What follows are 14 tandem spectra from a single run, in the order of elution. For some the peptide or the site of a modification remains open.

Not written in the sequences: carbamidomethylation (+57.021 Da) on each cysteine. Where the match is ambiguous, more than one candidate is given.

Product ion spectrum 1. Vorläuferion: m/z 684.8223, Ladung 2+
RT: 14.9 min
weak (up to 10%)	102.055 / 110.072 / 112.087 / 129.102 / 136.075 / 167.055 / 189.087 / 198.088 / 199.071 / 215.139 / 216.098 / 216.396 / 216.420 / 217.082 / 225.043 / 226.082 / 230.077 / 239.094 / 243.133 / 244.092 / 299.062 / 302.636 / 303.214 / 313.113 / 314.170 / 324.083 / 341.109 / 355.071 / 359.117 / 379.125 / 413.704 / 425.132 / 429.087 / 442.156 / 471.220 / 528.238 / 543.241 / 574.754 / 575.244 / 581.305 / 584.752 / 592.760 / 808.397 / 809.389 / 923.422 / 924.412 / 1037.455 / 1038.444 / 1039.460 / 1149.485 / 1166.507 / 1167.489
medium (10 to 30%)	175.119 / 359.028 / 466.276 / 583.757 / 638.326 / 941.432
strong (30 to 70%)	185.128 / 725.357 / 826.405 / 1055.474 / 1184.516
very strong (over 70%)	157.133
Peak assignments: y1 +R 175.119, y2 +K 303.214, y3 +Y 466.276, y4 +D 581.305, y5 +G 638.326, y6 +S 725.357, y7 +T 826.405, y7^2 413.704, y8 +D 941.432, y8^2 471.220, y9 +N 1055.474, y9^2 528.238, y10 +E 1184.516, y10^2 592.760, b2 +AI 185.128, b3 +E 314.170, b5 +ND 543.241, y7-H2O 808.397, y8-H2O 923.422, y8-NH3 924.412, y9-H2O 1037.455, y9-NH3 1038.444, y10-H2O 1166.507, y10-NH3 1167.489, y10-H2O^2 583.757, a2 157.133, int TS 189.087, int DT-H2O 199.071, int IE-CO 215.139, int EN-CO 216.098, int DT 217.082, int EN-H2O 226.082, int ND 230.077, int IE 243.133, int EN 244.092, int END-H2O 341.109, int END 359.117, imm E 102.055, imm R-NH3 112.087, imm Y 136.075
Proposed peptide: AIENDTSGDYKR
Confidence in the match: 99%

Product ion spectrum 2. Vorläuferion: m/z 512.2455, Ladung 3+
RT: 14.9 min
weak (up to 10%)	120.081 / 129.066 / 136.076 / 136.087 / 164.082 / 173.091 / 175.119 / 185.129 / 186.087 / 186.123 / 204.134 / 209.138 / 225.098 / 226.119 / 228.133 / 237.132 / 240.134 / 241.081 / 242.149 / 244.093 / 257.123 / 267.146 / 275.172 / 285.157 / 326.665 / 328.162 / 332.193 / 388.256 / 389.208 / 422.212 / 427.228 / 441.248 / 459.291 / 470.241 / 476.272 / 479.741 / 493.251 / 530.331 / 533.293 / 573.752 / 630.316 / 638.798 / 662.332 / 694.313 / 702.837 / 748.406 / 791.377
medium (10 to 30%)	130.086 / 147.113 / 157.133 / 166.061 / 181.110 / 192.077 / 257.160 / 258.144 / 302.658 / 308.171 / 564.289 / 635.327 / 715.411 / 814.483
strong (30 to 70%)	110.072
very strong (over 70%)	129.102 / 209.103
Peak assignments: y1 +K 147.113, y2 +G 204.134, y3 +A 275.172, y7 694.313, b2 +HS 225.098, y1-H2O 129.102, y1-NH3 130.086, y2-H2O 186.123, y3-H2O 257.160, y3-NH3 258.144, y7-CH4SO 630.316, imm H 110.072
Proposed peptide: HSKPMM(ox)LSM(ox)ANAGK
Confidence in the match: 45%
Other candidates: HSKPM(ox)MLSM(ox)ANAGK 40%
Localization is not certain.

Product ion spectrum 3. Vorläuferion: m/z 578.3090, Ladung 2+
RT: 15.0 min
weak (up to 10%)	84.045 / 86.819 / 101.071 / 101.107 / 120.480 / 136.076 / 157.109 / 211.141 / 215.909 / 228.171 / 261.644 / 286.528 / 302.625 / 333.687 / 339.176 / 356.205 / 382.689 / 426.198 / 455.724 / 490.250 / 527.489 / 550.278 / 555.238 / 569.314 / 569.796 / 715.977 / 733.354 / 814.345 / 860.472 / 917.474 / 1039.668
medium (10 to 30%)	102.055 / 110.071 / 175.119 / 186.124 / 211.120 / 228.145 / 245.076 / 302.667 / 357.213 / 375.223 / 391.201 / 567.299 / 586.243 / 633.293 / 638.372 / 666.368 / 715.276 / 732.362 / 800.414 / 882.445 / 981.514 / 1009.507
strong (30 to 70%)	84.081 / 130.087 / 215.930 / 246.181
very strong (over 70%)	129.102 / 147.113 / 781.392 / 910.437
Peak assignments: y1 +K 147.113, y2 +V 246.181, y3 +E 375.223, y4 +D 490.250, y7 +PNV 800.414, b2 +AR 228.145, b3 +Q 356.205, b5 +PN 567.299, b6 +V 666.368, b6^2 333.687, b7 +D 781.392, b7^2 391.201, b8 +E 910.437, b8^2 455.724, b9 +V 1009.507, y1-H2O 129.102, y1-NH3 130.087, y2-H2O 228.171, y3-H2O 357.213, b2-NH3 211.120, b3-NH3 339.176, b5-NH3 550.278, b7-NH3^2 382.689, a6 638.372, a8 882.445, a9 981.514, precursor-NH3^2 569.796, int DE 245.076, int PNVD 426.198, int PNVDE 555.238, imm E-H2O 84.045, imm K-NH3 84.081, imm Q 101.071, imm K 101.107, imm E 102.055
Proposed peptide: ARQPNVDEVK
Confidence in the match: 99%
Likely interfering peptide: RPCGDEVGKVNENTR (3+, m/z 577.61): y1 175.119, b5 586.243, y5 633.293, y6 732.362, b7 814.345, y8 917.474

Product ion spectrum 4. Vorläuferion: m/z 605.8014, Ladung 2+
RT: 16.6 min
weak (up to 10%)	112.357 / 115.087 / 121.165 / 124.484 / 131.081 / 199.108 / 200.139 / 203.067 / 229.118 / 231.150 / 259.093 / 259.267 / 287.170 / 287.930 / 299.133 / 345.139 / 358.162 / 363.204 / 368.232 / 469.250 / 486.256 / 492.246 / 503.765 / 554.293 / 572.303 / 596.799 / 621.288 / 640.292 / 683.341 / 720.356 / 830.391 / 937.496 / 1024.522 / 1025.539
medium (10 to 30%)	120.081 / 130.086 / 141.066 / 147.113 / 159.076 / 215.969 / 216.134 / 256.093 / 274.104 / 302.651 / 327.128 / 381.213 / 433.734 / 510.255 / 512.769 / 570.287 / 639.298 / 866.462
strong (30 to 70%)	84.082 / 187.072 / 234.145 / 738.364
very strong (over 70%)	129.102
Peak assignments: y1 +K 147.113, y2 +S 234.145, y3 +F 381.213, y4 +E 510.255, y5 +E 639.298, y6 +V 738.364, y7 +K 866.462, y7^2 433.734, y8 +A 937.496, y8^2 469.250, y9 +S 1024.522, y9^2 512.769, y10^2 +D 570.287, b2 +AD 187.072, b3 +S 274.104, b4 +A 345.139, b6 +KV 572.303, b8 +EE 830.391, y1-H2O 129.102, y1-NH3 130.086, y2-H2O 216.134, y3-H2O 363.204, y4-H2O 492.246, y5-H2O 621.288, y6-H2O 720.356, y9-H2O^2 503.765, b3-H2O 256.093, b4-H2O 327.128, b6-H2O 554.293, b7-H2O 683.341, a2 159.076, precursor-H2O^2 596.799, int AK 200.139, int DS 203.067, int VE 229.118, int EE 259.093, int SAK 287.170, int VEE 358.162, int KVEE 486.256, imm K-NH3 84.082, imm F 120.081
Proposed peptide: ADSAKVEEFSK
Confidence in the match: 99%

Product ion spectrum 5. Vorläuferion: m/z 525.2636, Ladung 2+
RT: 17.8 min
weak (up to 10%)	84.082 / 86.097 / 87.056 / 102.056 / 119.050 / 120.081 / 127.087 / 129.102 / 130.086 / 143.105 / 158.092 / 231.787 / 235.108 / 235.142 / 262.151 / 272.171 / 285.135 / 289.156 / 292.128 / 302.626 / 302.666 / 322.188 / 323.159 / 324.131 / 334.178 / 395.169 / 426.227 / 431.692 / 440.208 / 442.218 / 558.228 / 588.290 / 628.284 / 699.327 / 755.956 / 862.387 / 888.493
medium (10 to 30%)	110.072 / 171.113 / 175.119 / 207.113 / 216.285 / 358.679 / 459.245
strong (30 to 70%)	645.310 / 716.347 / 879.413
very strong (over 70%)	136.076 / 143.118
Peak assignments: y1 +R 175.119, y2 +F 322.188, y3 +H 459.245, y4 +E 588.290, y5 +G 645.310, y5^2 323.159, y6 +A 716.347, y6^2 358.679, y7 +Y 879.413, y7^2 440.208, b2 +AV 171.113, b3 +Y 334.178, y1-NH3 158.092, y3-NH3 442.218, y5-NH3 628.284, y6-NH3 699.327, y7-NH3 862.387, y7-NH3^2 431.692, a2 143.118, int YA-CO 207.113, int YA 235.108, int HF 285.135, int YAG 292.128, int GEH 324.131, int AGEH 395.169, imm E 102.056, imm H 110.072, imm F 120.081, imm Y 136.076
Proposed peptide: AVYAGEHFR
Confidence in the match: 99%

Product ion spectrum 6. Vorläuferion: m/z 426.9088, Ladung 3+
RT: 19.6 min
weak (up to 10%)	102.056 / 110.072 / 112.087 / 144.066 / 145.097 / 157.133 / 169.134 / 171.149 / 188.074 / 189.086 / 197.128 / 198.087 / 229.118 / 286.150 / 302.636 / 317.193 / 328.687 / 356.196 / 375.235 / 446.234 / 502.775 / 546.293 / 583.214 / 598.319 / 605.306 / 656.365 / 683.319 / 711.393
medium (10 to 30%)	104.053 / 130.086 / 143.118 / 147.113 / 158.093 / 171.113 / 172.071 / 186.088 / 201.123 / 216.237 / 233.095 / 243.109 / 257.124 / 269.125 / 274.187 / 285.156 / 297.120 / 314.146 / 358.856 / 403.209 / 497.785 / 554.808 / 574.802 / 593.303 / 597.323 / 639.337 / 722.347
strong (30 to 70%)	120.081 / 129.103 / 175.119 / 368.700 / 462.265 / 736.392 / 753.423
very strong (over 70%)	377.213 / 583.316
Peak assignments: y1 +R 175.119, y3 +PM 403.209, y5 +PR 656.365, y5^2 328.687, y6 +P 753.423, y6^2 377.213, y8^2 +AV 462.265, y9^2 +A 497.785, y10^2 +N 554.808, y11^2 +G 583.316, b2 +LG 171.113, b3 +N 285.156, b4 +A 356.196, y1-NH3 158.093, y5-NH3 639.337, y6-NH3 736.392, y6-NH3^2 368.700, y10-NH3^2 546.293, y11-NH3^2 574.802, a2 143.118, int VP-CO 169.134, int GN 172.071, int NA 186.088, int VP 197.128, int GNA 243.109, int NAA 257.124, int GNAA 314.146, imm M 104.053, imm R-NH3 112.087
Proposed peptide: LGNAAVPPRPMR
Confidence in the match: 99%

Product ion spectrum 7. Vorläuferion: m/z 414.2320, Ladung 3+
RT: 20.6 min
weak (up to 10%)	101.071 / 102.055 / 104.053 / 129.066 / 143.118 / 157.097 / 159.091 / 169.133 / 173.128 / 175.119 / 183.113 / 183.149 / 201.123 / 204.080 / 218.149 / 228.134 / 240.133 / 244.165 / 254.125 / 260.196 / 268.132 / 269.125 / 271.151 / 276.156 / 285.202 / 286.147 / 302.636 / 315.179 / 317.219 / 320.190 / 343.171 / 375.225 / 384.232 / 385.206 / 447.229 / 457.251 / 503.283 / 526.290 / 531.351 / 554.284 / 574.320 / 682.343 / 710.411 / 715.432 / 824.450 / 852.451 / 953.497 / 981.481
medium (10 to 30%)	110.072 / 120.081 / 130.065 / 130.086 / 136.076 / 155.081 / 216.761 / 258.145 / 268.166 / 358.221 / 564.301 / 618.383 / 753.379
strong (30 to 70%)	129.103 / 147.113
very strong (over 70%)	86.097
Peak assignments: y1 +K 147.113, y2 +E 276.156, y3 +V 375.225, y5 +GA 503.283, y6 +A 574.320, y10^2 564.301, b2 +IN 228.134, b3 +R 384.232, y1-H2O 129.103, y1-NH3 130.086, y2-H2O 258.145, int NRPW 554.284, imm L/I 86.097, imm E 102.055, imm W 159.091
Proposed peptide: INRPWAGAVEK
Confidence in the match: 99%

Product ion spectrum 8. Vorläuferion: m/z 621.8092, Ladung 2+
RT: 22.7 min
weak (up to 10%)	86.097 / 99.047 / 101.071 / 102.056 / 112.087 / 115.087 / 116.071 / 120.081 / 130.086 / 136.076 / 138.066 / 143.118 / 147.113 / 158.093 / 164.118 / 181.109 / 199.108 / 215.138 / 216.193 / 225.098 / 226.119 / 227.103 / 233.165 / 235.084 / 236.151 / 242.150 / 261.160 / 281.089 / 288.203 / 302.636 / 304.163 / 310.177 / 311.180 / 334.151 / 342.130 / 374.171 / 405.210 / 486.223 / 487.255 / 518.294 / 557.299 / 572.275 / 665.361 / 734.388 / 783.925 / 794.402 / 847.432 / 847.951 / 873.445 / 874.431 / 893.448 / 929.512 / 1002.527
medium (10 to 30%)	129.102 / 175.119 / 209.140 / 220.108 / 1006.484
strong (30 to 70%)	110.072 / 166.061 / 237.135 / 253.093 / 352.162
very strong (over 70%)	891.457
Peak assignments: y1 +R 175.119, y2 +E 304.163, y3 +T 405.210, y4 +L 518.294, y5 +F 665.361, y6 +E 794.402, y7 +P 891.457, y8 +D 1006.484, y9^2 +H 572.275, b2 +VH 237.135, b3 +D 352.162, y1-NH3 158.093, y7-H2O 873.445, y7-NH3 874.431, b3-H2O 334.151, a2 209.140, int PE-CO 199.108, int LT 215.138, int HD-CO 225.098, int PE 227.103, int FL-CO 233.165, int HD 253.093, int FL 261.160, int DPE 342.130, int PEF 374.171, int PEFL 487.255, imm L/I 86.097, imm E 102.056, imm H 110.072, imm R-NH3 112.087, imm F 120.081
Proposed peptide: VHDPEFLTER
Confidence in the match: 99%

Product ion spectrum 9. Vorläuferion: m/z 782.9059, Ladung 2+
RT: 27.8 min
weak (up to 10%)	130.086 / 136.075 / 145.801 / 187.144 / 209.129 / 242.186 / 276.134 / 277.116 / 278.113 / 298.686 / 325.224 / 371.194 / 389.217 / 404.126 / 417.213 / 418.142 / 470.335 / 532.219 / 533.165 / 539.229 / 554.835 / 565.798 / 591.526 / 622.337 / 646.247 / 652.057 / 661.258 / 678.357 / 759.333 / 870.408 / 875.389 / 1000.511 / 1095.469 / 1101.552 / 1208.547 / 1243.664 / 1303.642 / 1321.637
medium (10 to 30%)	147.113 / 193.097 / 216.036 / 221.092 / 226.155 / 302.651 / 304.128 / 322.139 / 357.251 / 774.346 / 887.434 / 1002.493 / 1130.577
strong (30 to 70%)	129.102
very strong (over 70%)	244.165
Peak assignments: y1 +K 147.113, y2 +P 244.165, y3 +L 357.251, y4 +L 470.335, y8 1002.493, y9 +K 1130.577, y9^2 565.798, y10 +I 1243.664, y10^2 622.337, b2 +GY 221.092, b3 +T 322.139, b6 +IKD 678.357, b9 +CQE 1095.469, b10 +L 1208.547, b11 +L 1321.637, y1-H2O 129.102, y1-NH3 130.086, y2-H2O 226.155, b3-H2O 304.128, b4-H2O 417.213, b9-H2O^2 539.229, b11-H2O 1303.642, a2 193.097, int IK 242.186, int QEL 371.194, int DCQ 404.126, int CQE 418.142, int KDCQ 532.219, int DCQE 533.165, imm Y 136.075
Proposed peptide: GYTIKDCQELLPK
Confidence in the match: 99%

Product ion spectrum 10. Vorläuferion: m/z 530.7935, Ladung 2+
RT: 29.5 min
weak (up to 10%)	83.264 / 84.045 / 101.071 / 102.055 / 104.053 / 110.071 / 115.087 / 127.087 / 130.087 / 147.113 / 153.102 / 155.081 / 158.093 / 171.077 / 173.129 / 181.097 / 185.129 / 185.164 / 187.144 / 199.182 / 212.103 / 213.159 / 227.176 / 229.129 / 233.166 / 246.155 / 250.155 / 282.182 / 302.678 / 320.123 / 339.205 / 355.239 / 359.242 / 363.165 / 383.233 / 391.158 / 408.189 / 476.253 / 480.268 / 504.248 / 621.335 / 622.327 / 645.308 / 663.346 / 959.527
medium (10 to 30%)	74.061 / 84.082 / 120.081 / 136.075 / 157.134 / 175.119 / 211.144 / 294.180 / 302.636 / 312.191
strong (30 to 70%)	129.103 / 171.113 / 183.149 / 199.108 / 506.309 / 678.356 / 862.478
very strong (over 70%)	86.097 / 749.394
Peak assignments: y1 +R 175.119, y2 +A 246.155, y3 +I 359.242, y4 +F 506.309, y5 +D 621.335, y6 +G 678.356, y7 +A 749.394, y8 +L 862.478, y9 +P 959.527, y9^2 480.268, b2 +TP 199.108, b3 +L 312.191, b4 +A 383.233, y1-NH3 158.093, y2-NH3 229.129, b2-H2O 181.097, b3-H2O 294.180, a1 74.061, a2 171.113, int LA-CO 157.134, int PL-CO 183.149, int LA 185.129, int PL 211.144, int PLA 282.182, int GDF 320.123, int PLAG 339.205, int AGDF 391.158, imm L/I 86.097, imm F 120.081
Proposed peptide: TPLAGDFIAR
Confidence in the match: 99%

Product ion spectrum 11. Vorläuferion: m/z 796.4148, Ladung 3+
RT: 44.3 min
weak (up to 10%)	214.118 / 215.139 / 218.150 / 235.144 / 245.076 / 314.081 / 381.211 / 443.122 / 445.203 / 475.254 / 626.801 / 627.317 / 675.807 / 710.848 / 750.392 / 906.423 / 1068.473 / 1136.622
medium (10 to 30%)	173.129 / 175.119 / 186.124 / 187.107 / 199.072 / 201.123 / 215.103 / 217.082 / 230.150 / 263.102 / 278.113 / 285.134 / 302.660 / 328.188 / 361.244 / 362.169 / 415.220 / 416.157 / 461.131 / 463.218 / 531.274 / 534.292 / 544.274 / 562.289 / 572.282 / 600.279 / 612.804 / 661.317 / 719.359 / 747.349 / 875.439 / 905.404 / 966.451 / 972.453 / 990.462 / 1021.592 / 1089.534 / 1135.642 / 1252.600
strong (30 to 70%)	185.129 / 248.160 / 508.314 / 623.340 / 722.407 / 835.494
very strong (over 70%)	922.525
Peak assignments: y2 +TK 248.160, y3 +I 361.244, y4 +F 508.314, y5 +D 623.340, y6 +V 722.407, y7 +L 835.494, y8 +S 922.525, y9 +V 1021.592, y10 +N 1135.642, b2 +AI 185.129, b4 +YD 463.218, b5 +H 600.279, b6 +F 747.349, b7 +K 875.439, b8 +D 990.462, b9 +V 1089.534, b10 +Y 1252.600, b10^2 626.801, y2-H2O 230.150, b4-H2O 445.203, b8-H2O 972.453, a5 572.282, int SL-CO 173.129, int NV-CO 186.124, int VS 187.107, int SL 201.123, int NV 214.118, int DV 215.103, int IT 215.139, int DF 263.102, int YN 278.113, int HF 285.134, int LVD 328.188, int VDF 362.169, int SLVD 415.220, int YDH 416.157, int LVDF 475.254
Proposed peptide: AIYDHFKDVYNVSLVDFITK
Confidence in the match: 99%

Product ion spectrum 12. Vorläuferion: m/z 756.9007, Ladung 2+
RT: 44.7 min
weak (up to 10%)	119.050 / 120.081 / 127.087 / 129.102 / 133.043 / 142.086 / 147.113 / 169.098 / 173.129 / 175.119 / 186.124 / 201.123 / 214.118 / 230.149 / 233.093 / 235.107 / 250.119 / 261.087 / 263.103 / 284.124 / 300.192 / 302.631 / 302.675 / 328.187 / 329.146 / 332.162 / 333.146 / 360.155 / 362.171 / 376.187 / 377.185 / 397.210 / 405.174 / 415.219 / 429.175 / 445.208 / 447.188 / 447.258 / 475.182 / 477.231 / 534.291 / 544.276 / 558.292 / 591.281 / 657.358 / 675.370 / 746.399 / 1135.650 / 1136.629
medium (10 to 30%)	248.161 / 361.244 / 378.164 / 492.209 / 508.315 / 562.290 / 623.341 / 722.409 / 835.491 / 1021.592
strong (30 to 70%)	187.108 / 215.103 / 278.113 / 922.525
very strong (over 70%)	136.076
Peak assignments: y1 +K 147.113, y2 +T 248.161, y3 +I 361.244, y4 +F 508.315, y5 +D 623.341, y6 +V 722.409, y7 +L 835.491, y8 +S 922.525, y9 +V 1021.592, b2 +DV 215.103, b3 +Y 378.164, b4 +N 492.209, b5 +V 591.281, y1-H2O 129.102, y2-H2O 230.149, b3-H2O 360.155, b4-NH3 475.182, a2 187.108, int SL-CO 173.129, int NV-CO 186.124, int SL 201.123, int NV 214.118, int DF-CO 235.107, int YN-CO 250.119, int DF 263.103, int YN 278.113, int VSL 300.192, int LVD 328.187, int VDF 362.171, int DFI 376.187, int VYN 377.185, int SLVD 415.219, int DFIT 477.231, imm F 120.081, imm Y 136.076
Proposed peptide: DVYNVSLVDFITK
Confidence in the match: 99%

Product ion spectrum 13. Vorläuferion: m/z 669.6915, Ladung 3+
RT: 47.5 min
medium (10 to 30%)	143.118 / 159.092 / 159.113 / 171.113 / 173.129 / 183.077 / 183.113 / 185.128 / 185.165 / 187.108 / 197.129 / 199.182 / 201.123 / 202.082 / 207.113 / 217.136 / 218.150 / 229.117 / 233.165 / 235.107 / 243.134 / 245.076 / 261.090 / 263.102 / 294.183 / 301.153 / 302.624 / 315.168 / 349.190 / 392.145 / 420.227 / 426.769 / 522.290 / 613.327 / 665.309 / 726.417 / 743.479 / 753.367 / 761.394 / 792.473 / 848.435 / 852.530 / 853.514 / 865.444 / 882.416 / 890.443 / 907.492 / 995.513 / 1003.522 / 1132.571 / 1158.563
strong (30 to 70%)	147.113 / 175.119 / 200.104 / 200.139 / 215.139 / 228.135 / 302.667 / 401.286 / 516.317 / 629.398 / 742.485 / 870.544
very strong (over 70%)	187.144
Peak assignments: y1 +R 175.119, y3 +LI 401.286, y4 +D 516.317, y5 +L 629.398, y6 +L 742.485, y7 +Q 870.544, y7-H2O 852.530, y7-NH3 853.514, y7-H2O^2 426.769, int SVQ 315.168, int EFD 392.145
Proposed peptide: TCKEFDGLSVQLLDLIR
Confidence in the match: 90%

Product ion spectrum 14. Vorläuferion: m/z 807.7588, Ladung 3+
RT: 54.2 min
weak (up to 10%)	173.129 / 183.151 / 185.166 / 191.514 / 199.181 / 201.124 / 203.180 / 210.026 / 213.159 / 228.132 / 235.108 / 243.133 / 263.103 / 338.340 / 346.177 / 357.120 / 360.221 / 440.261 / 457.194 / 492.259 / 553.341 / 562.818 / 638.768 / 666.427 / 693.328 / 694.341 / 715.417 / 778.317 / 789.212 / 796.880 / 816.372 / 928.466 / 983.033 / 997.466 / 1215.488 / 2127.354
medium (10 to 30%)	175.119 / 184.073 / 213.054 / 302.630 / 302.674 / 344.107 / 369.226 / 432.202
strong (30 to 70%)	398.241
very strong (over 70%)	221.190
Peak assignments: y1 +R 175.119, y3 +PP 369.226, y4 +A 440.261, y5 +L 553.341, y6 +L 666.427, y19^2 983.033, b3 +(ac)-GDE 344.107, b4 +I 457.194, b11 1215.488
Proposed peptide: (ac)-GDEISADERAEIGASLVLLAPPR
Confidence in the match: 90%

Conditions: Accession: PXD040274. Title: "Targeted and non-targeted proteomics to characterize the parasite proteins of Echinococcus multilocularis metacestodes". organism=Echinococcus multilocularis. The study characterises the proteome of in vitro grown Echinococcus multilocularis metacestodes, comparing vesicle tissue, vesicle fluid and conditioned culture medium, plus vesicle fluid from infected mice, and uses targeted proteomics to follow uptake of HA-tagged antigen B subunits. Experimental condition: material: metacestode vesicle tissue; method: nanoLC C18, Q Exactive, data-dependent label-free. The sample was digested using trypsin. Fragment ions were generated by HCD.